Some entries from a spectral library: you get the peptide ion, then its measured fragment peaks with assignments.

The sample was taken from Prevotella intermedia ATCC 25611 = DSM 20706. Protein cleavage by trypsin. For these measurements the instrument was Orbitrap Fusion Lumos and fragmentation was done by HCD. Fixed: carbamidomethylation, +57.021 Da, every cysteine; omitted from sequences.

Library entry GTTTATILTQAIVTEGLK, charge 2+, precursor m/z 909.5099
121.488 (6)
122.279 (6)
129.102 (7) = y1-H2O
134.314 (5)
135.201 (6)
139.320 (7)
142.802 (8)
147.112 (9) = y1
178.245 (46)
179.885 (7)
184.767 (7)
185.092 (19)
215.139 (15) = int. TI
224.102 (12)
242.113 (17) = b3-H2O
256.129 (10)
272.172 (9)
317.218 (20) = y3
325.150 (16)
340.064 (9)
343.160 (16) = b4-H2O
353.182 (14)
355.197 (12)
357.177 (8)
378.177 (12)
396.188 (22)
414.198 (16) = b5-H2O
414.234 (14) = int. LTQA
446.260 (16) = y4
479.224 (17)
497.236 (36)
504.711 (9)
509.271 (9)
515.245 (17) = b6-H2O
527.319 (12)
527.764 (9)
533.264 (12)
547.309 (49) = y5
553.251 (8)
592.310 (11)
610.319 (27)
628.328 (23) = b7-H2O
646.376 (33) = y6
697.514 (8)
759.461 (30) = y7
771.372 (10)
772.381 (20)
784.384 (9)
830.500 (35) = y8
839.449 (10)
942.528 (11)
958.556 (29) = y9
1023.310 (10)
1059.604 (79) = y10
1061.035 (10)
1116.145 (10)
1172.686 (100) = y11
1285.771 (36) = y12
1289.527 (10)
1290.711 (11)
1347.736 (13)
1348.725 (17)
1386.818 (48) = y13
1457.853 (15) = y14
Posterior probability: 99%

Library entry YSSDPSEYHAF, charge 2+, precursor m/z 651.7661
110.071 (8) = imm. H
120.080 (60) = imm. F
129.102 (16)
136.070 (6)
136.075 (100) = imm. Y
147.112 (16)
169.097 (5)
169.133 (5)
172.071 (22)
175.118 (11)
178.086 (11)
178.239 (11)
178.249 (6)
185.091 (5)
197.128 (5)
201.123 (7)
207.112 (10)
209.103 (6)
223.107 (55) = a2
233.092 (15) = b2-H2O
233.131 (11)
251.102 (42) = b2
260.103 (7)
272.087 (6) = int. SSD-H2O
290.098 (6) = int. SSD
291.145 (8)
301.129 (10)
302.113 (9)
319.139 (72)
319.172 (25)
320.123 (8) = b3-H2O
326.171 (5)
374.182 (31) = y3
425.689 (21) = y7 2+
453.161 (9) = b4
491.221 (5)
537.245 (7) = y4
586.260 (10)
605.263 (11)
614.255 (20) = int. PSEYH
685.293 (22) = int. PSEYHA
753.319 (17) = y6
768.326 (23)
769.328 (46)
816.317 (6)
828.464 (7)
829.467 (13)
832.365 (7) = y7-H2O
847.421 (5)
850.371 (66) = y7
867.396 (18)
868.397 (63)
869.399 (64)
887.353 (10)
930.512 (10)
965.396 (6) = y8
980.480 (7)
981.481 (36)
982.483 (70)
1012.483 (5)
1052.432 (23) = y9
1069.514 (14)
1129.549 (5)
1139.462 (21) = y10
Posterior probability: 99%

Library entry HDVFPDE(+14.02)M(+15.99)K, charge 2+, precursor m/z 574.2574
84.080 (10) = imm. K-NH3
86.096 (9)
110.071 (100) = imm. H
116.070 (14)
120.080 (7) = imm. F
129.102 (58) = y1-H2O
130.086 (9) = y1-NH3
136.075 (5)
138.066 (6)
141.102 (5)
147.112 (19) = y1
175.119 (8)
178.239 (4)
181.108 (14)
213.087 (4) = int. PD
227.102 (4)
230.150 (11) = y2-CH4SO
235.082 (5) = b2-H2O
240.134 (5)
245.076 (5)
253.093 (94) = b2
294.147 (14) = y2
324.167 (4) = a3
334.150 (24) = b3-H2O
341.181 (5)
352.161 (43) = b3
355.196 (10)
356.144 (6) = int. PDE(+14.02)
373.208 (13) = y3-CH4SO
419.195 (12) = y3-H2O
437.205 (11) = y3
439.181 (4)
457.191 (5)
466.276 (6)
471.234 (14) = a4
492.232 (7)
499.229 (38) = b4
503.180 (7) = int. PDE(+14.02)M(+15.99)
521.189 (5)
533.251 (7)
542.258 (92) = parent-CH4SO 2+
552.231 (4) = y4
555.288 (5)
555.786 (6)
561.803 (5)
565.251 (8) = parent-H2O 2+
567.276 (4)
585.287 (36) = y5-CH4SO
649.284 (50) = y5
667.394 (5)
711.308 (44) = b6
731.371 (4)
732.354 (18) = y6-CH4SO
734.379 (7)
796.352 (17) = y6
826.369 (5) = a7
831.421 (27) = y7-CH4SO
854.364 (20) = b7
895.418 (16) = y7
912.507 (5)
946.448 (33) = y8-CH4SO
955.413 (4)
1010.445 (20) = y8
1121.589 (5)
Posterior probability: 90%